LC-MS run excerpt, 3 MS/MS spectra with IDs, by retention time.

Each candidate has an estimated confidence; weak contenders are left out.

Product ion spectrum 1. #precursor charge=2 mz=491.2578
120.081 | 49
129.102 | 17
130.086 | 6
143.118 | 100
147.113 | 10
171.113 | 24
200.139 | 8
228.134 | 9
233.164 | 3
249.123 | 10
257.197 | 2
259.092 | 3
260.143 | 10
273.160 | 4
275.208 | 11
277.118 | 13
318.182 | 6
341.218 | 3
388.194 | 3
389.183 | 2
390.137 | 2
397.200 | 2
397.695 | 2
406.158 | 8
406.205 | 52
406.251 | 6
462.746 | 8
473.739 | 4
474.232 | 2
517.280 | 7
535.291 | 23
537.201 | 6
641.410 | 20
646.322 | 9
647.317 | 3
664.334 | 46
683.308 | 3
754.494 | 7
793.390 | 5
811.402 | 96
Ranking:
#1 GLFEEMKK	0.99
Peaks accounted for: 120.08 immonium F, 129.10 y1-H2O, 130.09 y1-NH3, 143.12 a2, 147.11 y1, 171.11 b2, 249.12 FE-CO internal, 257.20 y2-H2O, 259.09 EE internal, 260.14 MK internal, 275.21 y2, 277.12 FE internal, 318.18 b3, 389.18 EMK internal, 397.20 y6-H2O 2+, 397.70 y6-NH3 2+, 406.16 FEE internal, 406.21 y6 2+, 406.25 y3, 462.75 y7 2+, 517.28 y4-H2O, 535.29 y4, 537.20 FEEM internal, 646.32 y5-H2O, 664.33 y5, 793.39 y6-H2O, 811.40 y6

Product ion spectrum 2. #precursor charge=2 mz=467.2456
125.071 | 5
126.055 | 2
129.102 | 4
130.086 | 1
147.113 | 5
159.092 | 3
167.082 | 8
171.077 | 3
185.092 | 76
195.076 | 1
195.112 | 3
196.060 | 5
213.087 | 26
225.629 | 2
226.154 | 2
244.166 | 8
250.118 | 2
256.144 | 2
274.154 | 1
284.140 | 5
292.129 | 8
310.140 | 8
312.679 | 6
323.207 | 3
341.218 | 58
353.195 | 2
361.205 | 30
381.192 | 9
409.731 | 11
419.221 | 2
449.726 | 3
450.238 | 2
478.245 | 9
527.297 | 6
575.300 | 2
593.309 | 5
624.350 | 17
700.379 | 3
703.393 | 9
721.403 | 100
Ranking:
#1 DPPPWPPK	0.99
Peaks accounted for: 129.10 y1-H2O, 130.09 y1-NH3, 147.11 y1, 159.09 immonium W, 185.09 a2, 195.08 b2-H2O, 195.11 PP internal, 213.09 b2, 226.15 y2-H2O, 244.17 y2, 256.14 PW-CO internal, 284.14 PW internal, 292.13 b3-H2O, 310.14 b3, 312.68 y5 2+, 323.21 y3-H2O, 341.22 y3, 361.21 y6 2+, 381.19 PPW internal, 409.73 y7 2+, 478.25 PPPW internal, 527.30 y4, 575.30 PPPWP internal, 624.35 y5, 721.40 y6

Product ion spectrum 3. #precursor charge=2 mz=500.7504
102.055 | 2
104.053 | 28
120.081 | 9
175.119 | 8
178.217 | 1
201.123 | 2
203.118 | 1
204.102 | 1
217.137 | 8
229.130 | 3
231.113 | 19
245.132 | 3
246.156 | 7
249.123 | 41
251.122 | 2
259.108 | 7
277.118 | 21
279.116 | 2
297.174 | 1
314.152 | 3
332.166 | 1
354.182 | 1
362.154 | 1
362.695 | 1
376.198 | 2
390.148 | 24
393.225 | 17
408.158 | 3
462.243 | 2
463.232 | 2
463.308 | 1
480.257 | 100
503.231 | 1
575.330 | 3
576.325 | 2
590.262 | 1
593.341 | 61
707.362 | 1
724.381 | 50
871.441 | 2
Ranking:
#1 EFMLSFAR	0.99
Peaks accounted for: 102.06 a1, 104.05 immonium M, 120.08 immonium F, 175.12 y1, 201.12 LS internal, 217.14 ML-CO internal, 229.13 y2-NH3, 245.13 ML internal, 246.16 y2, 249.12 a2, 251.12 FM-CO internal, 259.11 b2-H2O, 277.12 b2, 279.12 FM internal, 297.17 y5 2+, 314.15 MLS-H2O internal, 332.17 MLS internal, 354.18 y6-NH3 2+, 362.70 y6 2+, 376.20 y3-NH3, 390.15 b3-H2O, 393.23 y3, 408.16 b3, 462.24 y4-H2O, 463.23 y4-NH3, 480.26 y4, 503.23 b4-H2O, 575.33 y5-H2O, 590.26 b5-H2O, 593.34 y5, 707.36 y6-NH3, 724.38 y6, 871.44 y7

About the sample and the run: Experimental condition: run type: standard; material: synthetic tryptic peptide pool. The peptide ions were fragmented by HCD; the mass spectrometer was Orbitrap Fusion ETD. Sample: chemically synthesised peptides.